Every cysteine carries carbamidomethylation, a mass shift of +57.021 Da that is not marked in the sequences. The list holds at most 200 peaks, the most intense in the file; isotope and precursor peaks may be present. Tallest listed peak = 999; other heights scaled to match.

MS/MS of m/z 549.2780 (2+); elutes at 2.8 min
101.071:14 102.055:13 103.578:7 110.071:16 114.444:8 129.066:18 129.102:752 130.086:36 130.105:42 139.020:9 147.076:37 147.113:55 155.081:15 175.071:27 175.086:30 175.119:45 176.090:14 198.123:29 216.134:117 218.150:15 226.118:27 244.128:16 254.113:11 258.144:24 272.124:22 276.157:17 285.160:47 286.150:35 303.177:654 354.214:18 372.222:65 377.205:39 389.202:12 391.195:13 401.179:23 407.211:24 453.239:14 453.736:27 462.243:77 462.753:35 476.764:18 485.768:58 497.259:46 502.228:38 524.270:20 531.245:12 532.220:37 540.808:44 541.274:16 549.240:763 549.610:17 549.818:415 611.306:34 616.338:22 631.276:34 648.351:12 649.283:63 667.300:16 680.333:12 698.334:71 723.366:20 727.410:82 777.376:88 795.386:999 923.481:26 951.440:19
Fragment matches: 147.113 [y1 +K], 276.157 [y2 +E], 377.205 [y3 +T], 524.270 [y4 +F], 611.306 [y5 +S], 698.334 [y6 +S], 795.386 [y7 +P], 923.481 [y8 +K], 462.243 [y8²⁺], 175.071 [b2 +SS], 244.128 [b5²⁺ +KPS], 951.440 [b9], 129.102 [y1-H2O], 130.086 [y1-NH3], 258.144 [y2-H2O], 777.376 [y7-H2O], 453.239 [y8-H2O²⁺], 453.736 [y8-NH3²⁺], 147.076 [a2], 198.123 [int(SK-H2O)], 216.134 [int(SK)], 254.113 [int(PSS-H2O)], 272.124 [int(PSS)], 649.283 [int(PSSFTE)], 102.055 [Imm-E], 130.105 [y1-H2O+i]
Peptide candidates:
1. SSKPSSFTEK [confident, 99%]
PTMs: none; Calculated mass: 1096.5401 Da

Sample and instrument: The sample: material: cells. Protease for the digest: trypsin. Data were collected on Orbitrap Fusion Lumos.